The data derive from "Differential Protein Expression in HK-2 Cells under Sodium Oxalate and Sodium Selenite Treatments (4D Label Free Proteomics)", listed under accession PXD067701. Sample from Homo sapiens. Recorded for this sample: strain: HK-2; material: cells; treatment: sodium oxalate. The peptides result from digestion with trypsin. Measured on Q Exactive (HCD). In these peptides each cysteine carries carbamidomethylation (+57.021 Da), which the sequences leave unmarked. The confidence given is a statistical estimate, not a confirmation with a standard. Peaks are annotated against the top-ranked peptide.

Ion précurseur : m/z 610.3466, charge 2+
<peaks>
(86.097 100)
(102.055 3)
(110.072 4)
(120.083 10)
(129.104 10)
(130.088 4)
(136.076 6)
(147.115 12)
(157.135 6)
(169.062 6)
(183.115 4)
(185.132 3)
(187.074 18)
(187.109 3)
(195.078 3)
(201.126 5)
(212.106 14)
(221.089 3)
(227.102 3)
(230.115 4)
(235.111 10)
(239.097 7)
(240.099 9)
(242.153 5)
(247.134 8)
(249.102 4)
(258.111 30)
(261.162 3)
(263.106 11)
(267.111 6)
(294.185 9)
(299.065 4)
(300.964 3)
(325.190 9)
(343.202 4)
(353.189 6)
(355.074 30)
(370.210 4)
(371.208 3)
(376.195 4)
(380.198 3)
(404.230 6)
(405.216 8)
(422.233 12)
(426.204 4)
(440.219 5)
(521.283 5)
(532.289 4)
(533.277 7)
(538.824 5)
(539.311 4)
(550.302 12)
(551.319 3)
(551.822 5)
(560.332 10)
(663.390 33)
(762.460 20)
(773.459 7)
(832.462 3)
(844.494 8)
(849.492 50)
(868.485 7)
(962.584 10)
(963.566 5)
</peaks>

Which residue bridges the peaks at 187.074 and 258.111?
The spacing of 71.037 matches alanine (A), whose residue mass is 71.037.

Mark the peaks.
147.115 (y1 +K) | 294.185 (y2 +F) | 550.302 (y4 +QQ) | 663.390 (y5 +L) | 762.460 (y6 +V) | 849.492 (y7 +S) | 962.584 (y8 +L) | 187.074 (b2 +EG) | 258.111 (b3 +A) | 129.104 (y1-H2O) | 130.088 (y1-NH3) | 405.216 (y3-NH3) | 533.277 (y4-NH3) | 832.462 (y7-NH3) | 169.062 (b2-H2O) | 240.099 (b3-H2O) | 353.189 (b4-H2O) | 440.219 (b5-H2O) | 102.055 (a1) | 230.115 (a3) | 157.135 (internal AL-CO) | 183.115 (internal LS-H2O) | 185.132 (internal AL) | 187.109 (internal SV) | 201.126 (internal LS) | 242.153 (internal LQ) | 370.210 (internal LQQ) | 86.097 (Imm-L/I) | 120.083 (Imm-F)

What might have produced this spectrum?
  EGALSVLQQFK (prob. 99%)